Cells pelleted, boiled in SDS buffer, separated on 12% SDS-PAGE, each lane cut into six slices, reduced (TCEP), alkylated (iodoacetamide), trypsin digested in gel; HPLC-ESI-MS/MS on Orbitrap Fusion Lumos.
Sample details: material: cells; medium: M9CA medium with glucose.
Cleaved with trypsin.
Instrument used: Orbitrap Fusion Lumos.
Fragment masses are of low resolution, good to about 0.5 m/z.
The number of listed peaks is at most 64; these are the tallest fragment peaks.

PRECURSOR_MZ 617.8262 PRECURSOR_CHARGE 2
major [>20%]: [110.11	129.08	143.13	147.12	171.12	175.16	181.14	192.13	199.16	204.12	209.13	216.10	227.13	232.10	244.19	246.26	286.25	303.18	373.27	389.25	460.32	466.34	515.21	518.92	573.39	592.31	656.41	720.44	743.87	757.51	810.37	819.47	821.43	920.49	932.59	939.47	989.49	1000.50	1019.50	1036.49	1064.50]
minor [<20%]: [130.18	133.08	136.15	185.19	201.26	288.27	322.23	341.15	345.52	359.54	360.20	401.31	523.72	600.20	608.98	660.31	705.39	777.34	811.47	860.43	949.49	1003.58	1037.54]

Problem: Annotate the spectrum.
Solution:
mz,ion
175.16,y1
288.27,y2
389.25,y3
460.32,y4
573.39,y5
720.44,y6
821.43,y7
949.49,y8
1064.50,y9
171.12,b2
286.25,b3
515.21,b5
143.13,a2
608.98,prec-H2O++

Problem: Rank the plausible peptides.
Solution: GIDQTM(ox)LATLR [99%]